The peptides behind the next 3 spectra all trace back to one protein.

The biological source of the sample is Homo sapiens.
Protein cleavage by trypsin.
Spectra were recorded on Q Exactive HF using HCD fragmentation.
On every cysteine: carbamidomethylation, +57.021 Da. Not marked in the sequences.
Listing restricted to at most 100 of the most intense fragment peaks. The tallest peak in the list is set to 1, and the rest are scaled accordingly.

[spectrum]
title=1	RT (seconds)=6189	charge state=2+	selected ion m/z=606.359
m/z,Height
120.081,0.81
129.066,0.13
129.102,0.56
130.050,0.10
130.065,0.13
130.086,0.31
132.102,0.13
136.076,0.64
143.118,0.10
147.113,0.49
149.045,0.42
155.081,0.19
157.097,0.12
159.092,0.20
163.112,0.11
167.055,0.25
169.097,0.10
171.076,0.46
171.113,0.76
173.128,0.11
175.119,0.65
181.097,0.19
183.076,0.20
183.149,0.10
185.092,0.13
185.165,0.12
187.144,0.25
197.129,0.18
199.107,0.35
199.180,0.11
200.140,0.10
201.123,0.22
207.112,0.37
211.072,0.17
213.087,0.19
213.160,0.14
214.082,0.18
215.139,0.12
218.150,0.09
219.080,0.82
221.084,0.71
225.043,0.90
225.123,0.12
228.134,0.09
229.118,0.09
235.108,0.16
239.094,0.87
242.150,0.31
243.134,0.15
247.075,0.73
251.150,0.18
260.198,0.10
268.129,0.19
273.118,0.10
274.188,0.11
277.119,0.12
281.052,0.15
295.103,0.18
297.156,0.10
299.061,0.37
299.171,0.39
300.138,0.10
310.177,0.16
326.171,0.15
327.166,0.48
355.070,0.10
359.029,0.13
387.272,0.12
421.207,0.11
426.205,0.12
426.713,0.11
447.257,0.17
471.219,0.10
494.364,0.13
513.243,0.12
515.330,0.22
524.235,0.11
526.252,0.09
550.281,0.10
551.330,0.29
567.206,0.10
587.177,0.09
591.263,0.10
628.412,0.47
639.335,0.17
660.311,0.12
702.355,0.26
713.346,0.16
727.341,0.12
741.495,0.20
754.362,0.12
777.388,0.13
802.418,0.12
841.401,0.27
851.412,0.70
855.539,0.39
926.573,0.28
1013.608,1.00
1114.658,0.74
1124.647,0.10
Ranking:
1. PTSANLLQLVR, probability 0.99
Peak annotations: a2+ 171.113, y1+ 175.119, b2-H2O+ 181.097, b2+ 199.107, b3-H2O+ 268.129, internal SAN 273.118, y2+ 274.188, internal ANL 299.171, y3+ 387.272, b5+ 471.219, y4+ 515.330, y5+ 628.412, y6+ 741.495, y7+ 855.539, y8+ 926.573, y9+ 1013.608, y10+ 1114.658

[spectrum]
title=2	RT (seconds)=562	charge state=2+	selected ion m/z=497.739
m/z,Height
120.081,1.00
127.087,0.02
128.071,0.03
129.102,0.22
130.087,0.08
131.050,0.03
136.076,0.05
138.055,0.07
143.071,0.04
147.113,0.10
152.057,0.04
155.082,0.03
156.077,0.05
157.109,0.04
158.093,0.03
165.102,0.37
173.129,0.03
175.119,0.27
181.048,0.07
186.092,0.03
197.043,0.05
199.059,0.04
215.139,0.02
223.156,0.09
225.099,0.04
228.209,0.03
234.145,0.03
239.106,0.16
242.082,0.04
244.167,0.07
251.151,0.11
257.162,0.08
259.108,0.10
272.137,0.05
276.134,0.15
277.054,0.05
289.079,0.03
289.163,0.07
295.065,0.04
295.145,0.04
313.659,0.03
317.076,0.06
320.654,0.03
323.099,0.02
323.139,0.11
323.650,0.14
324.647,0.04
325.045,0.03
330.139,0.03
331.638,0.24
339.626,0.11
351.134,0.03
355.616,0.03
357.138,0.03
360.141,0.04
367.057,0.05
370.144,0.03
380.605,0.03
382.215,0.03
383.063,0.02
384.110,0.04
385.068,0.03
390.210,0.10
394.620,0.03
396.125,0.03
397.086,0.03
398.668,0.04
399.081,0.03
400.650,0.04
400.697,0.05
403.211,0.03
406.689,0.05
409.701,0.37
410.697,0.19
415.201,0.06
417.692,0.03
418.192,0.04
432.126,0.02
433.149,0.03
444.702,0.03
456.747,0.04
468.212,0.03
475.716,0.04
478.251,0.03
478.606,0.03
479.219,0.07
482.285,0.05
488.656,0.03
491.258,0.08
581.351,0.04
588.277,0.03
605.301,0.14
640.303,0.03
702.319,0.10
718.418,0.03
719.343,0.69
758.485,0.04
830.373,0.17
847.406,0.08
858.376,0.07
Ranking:
1. FQNNTTNR, probability 0.99
Peak annotations: F immonium 120.081, y1-H2O+ 157.109, y1-NH3+ 158.093, y1+ 175.119, b2-NH3+ 259.108, y2-NH3+ 272.137, b2+ 276.134, y2+ 289.163, internal NNT 330.139, y3+ 390.210, y7-H2O++ 415.201, y4+ 491.258, y5-NH3+ 588.277, y5+ 605.301, y6-NH3+ 702.319, y6+ 719.343, y7-NH3+ 830.373, y7+ 847.406

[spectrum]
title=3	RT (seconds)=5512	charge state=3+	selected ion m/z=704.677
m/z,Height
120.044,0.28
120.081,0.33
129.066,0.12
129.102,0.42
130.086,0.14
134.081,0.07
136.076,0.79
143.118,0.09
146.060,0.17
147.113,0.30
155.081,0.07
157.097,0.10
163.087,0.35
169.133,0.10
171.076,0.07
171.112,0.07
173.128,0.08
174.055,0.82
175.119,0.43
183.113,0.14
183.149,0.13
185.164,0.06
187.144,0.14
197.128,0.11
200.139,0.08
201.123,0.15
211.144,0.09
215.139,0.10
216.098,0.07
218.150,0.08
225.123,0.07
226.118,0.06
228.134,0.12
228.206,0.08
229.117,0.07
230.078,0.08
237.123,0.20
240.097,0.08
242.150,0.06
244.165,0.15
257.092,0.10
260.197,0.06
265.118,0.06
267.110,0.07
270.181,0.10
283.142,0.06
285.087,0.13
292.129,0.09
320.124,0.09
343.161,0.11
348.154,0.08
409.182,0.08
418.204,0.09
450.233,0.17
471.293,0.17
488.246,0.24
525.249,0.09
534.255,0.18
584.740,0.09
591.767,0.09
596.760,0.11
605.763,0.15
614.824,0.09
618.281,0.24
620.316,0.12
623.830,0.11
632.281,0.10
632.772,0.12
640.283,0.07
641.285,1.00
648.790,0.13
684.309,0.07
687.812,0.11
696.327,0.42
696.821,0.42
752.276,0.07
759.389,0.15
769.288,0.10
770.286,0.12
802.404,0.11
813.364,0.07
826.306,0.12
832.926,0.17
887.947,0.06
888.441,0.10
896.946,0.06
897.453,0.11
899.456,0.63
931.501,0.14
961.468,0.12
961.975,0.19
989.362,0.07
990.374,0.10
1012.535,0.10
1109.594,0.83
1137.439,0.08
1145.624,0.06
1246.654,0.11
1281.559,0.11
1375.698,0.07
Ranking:
1. W(+3.99)EQFAAEHPLPGSGLPTDR, probability 0.90
Peak annotations: F immonium 120.081, a1+ 163.087, y1+ 175.119, a2+ 292.129, b2+ 320.124, internal AAEH 409.182, y9++ 450.233, y4+ 488.246, y12-H2O++ 614.824, y12++ 623.830, y15++ 759.389, y8+ 802.404, y16++ 832.926, y17-H2O++ 887.947, y17-NH3++ 888.441, y17++ 896.946, y17++ isotope 897.453, y9+ 899.456, y18++ 961.468, y18++ isotope 961.975, y10+ 1012.535, y11+ 1109.594, y12+ 1246.654, y13+ 1375.698

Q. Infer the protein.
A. Serine/threonine-protein kinase D2 (PRKD2, Q9BZL6).

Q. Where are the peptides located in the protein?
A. PTSANLLQLVR (100-110), FQNNTTNR (429-436), WEQFAAEHPLPGSGLPTDR (837-855).

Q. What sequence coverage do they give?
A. Together they cover 38 out of 878 residues (4%).